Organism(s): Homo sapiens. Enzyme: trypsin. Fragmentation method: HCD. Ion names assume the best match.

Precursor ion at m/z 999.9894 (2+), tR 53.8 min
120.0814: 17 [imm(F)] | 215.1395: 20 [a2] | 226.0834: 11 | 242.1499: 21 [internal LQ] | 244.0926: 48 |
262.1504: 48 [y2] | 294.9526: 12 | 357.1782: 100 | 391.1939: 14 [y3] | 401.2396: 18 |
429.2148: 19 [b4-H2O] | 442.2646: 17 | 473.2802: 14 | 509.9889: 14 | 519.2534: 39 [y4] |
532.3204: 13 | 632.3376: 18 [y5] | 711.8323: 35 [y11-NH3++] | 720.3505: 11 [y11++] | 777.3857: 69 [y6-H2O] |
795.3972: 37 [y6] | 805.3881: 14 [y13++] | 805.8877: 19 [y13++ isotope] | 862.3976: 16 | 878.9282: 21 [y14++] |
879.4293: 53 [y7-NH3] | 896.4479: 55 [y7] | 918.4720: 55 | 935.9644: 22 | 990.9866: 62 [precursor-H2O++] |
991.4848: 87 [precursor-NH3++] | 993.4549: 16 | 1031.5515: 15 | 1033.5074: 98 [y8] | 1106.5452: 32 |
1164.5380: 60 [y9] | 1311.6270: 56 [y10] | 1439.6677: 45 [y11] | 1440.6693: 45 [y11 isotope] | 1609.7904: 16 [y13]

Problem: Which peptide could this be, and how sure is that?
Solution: ELFGLQFMHTYIQESR
Certainty: 0.99

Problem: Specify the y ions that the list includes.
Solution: y2, y3, y4, y5, y6, y7, y8, y9, y10, y11, y13 and y14.

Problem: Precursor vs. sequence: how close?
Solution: Error in ppm: -1.3 (calculated m/z 999.9907).

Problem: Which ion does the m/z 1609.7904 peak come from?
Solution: m/z 1609.7904 is due to y13, that is, the last 13 residues (GLQFMHTYIQESR), charge 1+.

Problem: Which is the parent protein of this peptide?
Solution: Leucine-rich repeat-containing protein 39 (LRRC39, Q96DD0), residues 299 to 314.